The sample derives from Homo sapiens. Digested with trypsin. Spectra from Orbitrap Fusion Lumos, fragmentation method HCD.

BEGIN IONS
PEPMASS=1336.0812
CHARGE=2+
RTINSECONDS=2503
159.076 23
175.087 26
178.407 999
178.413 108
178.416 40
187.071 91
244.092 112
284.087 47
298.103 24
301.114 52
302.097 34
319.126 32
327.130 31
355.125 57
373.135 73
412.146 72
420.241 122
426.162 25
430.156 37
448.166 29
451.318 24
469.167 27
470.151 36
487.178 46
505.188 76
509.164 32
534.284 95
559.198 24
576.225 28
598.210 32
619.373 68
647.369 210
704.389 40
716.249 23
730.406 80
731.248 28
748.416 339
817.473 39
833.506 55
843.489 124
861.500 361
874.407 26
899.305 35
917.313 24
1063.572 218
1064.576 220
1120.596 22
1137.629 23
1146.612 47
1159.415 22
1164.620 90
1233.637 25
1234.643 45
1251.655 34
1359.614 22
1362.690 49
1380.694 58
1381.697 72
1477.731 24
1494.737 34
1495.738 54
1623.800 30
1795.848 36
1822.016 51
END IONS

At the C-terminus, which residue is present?
Asparagine, symbol N.

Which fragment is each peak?
y3 +GEN = 319.126, y4 +E = 448.166, y5 +G = 505.188, y6 +A = 576.225, b1 +[TMTpro]-D = 420.241, b2 +N = 534.284, b3 +L = 647.369, b4 +T = 748.416, b5 +L = 861.500, b6 +W[Oxidation] = 1063.572, b7 +T = 1164.620, b8 +S = 1251.655, b9 +E = 1380.694, b10 +N = 1494.737, y2-H2O = 244.092, y3-H2O = 301.114, y3-NH3 = 302.097, y4-H2O = 430.156, y5-H2O = 487.178, y6-NH3 = 559.198, y8-NH3 = 731.248, y12-H2O = 1159.415, b4-H2O = 730.406, b5-H2O = 843.489, b7-H2O = 1146.612, b8-H2O = 1233.637, b9-H2O = 1362.690, a3 = 619.373, a5 = 833.506, int(EG-CO) = 159.076, int(EG) = 187.071, int(EGDA) = 373.135, b6 iso1 = 1064.576, b9 iso1 = 1381.697, b10 iso1 = 1495.738

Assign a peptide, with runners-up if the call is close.
[TMTpro]-DNLTLW[Oxidation]TSENQGDEGDAGEGEN
Est. probability: 0.90

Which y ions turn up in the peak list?
y3, y4, y5 and y6.

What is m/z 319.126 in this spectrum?
m/z 319.126 is identified as y3, representing the last 3 residues (GEN), charge 1+.

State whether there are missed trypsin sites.
The peptide contains none.